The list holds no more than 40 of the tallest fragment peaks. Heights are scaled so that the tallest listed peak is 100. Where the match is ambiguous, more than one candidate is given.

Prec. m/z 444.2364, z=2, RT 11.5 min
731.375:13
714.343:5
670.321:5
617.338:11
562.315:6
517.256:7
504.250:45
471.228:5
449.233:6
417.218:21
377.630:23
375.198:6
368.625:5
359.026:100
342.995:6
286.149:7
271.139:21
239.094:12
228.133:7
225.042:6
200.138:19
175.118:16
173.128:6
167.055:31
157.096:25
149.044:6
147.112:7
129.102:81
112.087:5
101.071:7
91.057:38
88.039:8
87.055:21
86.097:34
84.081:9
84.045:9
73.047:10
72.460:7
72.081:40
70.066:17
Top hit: GVNLSGGQR (secure, 99%)
Mods: none
Monoisotopic mass: 886.4621 Da
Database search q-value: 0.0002
Source protein: Lipid A export ATP-binding/permease protein MsbA (msbA, A0A0K2GHZ7)
Protein positions: 452-460
Taxon: Nitrospira moscoviensis
Order not shown by the fragments: G1-V2, G6-Q8
Peaks accounted for: 129.102 is a(2) | 504.250 is y(5) | 72.081 is immonium V | 86.097 is immonium L/I | 157.096 is b(2) | 87.055 is immonium N | 417.218 is y(4) | 271.139 is b(3) | 200.138 is int. NL-CO | 175.118 is y(1) | 731.375 is y(7) | 617.338 is y(6) | 84.045 is immonium Q-NH3 | 101.071 is immonium Q | 286.149 is y(2)-NH3 | 228.133 is int. NL | 714.343 is y(7)-NH3 | 112.087 is immonium R-NH3

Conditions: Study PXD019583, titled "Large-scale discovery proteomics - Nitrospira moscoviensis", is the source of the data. The biological material was derived from Nitrospira moscoviensis. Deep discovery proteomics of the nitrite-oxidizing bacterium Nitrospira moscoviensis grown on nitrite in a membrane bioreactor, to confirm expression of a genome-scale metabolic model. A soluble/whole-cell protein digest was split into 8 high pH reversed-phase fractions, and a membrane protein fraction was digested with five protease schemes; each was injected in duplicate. The sample: run type: fraction series; strain: M-1; genome: NZ_CP011801.1; material: cells; medium: NOB mineral salts medium with nitrite; setting: membrane bioreactor, steady state; extract: soluble protein fraction, high pH reversed-phase fractionated; fraction: high pH fraction 2. For digestion, trypsin was used. Analysis was carried out on Q Exactive.